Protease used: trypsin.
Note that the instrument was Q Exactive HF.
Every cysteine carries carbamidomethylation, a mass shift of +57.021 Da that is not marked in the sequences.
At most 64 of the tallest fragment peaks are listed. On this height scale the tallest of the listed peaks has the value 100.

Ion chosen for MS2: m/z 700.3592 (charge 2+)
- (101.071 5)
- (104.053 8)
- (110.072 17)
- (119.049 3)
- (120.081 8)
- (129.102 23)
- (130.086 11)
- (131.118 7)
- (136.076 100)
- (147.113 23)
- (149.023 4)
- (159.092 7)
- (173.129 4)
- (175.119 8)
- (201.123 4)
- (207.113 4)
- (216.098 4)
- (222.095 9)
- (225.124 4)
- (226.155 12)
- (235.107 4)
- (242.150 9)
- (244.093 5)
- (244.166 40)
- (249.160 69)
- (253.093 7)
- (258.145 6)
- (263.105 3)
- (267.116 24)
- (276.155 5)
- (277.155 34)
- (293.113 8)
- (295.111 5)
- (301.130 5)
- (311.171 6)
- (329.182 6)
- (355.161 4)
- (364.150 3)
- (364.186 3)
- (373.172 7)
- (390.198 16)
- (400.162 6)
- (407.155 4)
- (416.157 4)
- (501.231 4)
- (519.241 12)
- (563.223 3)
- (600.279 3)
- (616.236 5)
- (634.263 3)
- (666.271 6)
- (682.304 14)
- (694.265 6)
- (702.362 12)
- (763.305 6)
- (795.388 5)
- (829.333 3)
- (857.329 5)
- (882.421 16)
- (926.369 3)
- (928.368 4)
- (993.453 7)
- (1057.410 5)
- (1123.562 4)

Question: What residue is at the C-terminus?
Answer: K = lysine.

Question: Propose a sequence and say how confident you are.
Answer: LYLQSLYENEK
Match confidence: secure
Other possibilities: none in contention

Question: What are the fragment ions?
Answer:
| m/z | ion |
|---|---|
| 101.071 | Q immonium |
| 129.102 | y(1)-H2O+ |
| 130.086 | y(1)-NH3+ |
| 136.076 | Y immonium |
| 147.113 | y(1)+ |
| 173.129 | int(SL-CO) |
| 201.123 | int(SL) |
| 216.098 | int(QS) |
| 242.150 | int(LQ) |
| 244.093 | int(EN) |
| 249.160 | a(2)+ |
| 258.145 | y(2)-H2O+ |
| 276.155 | y(2)+ |
| 277.155 | b(2)+ |
| 293.113 | int(YE) |
| 311.171 | int(LQS-H2O) |
| 329.182 | int(LQS) |
| 364.186 | int(SLY) |
| 373.172 | y(3)-NH3+ |
| 390.198 | y(3)+ |
| 407.155 | int(YEN) |
| 501.231 | y(4)-H2O+ |
| 519.241 | y(4)+ |
| 682.304 | y(5)+ |
| 795.388 | y(6)+ |
| 882.421 | y(7)+ |
| 993.453 | y(8)-NH3+ |
| 1123.562 | y(9)+ |

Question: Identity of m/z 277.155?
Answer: The peak at m/z 277.155 is the ion b(2)+, which here means the first 2 residues (LY), charge 1+.

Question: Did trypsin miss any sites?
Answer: There are none.

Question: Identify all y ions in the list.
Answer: y1, y2, y3, y4, y5, y6, y7 and y9.

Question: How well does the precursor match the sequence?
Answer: Calculated m/z 700.3588 implies an error of +0.5 ppm.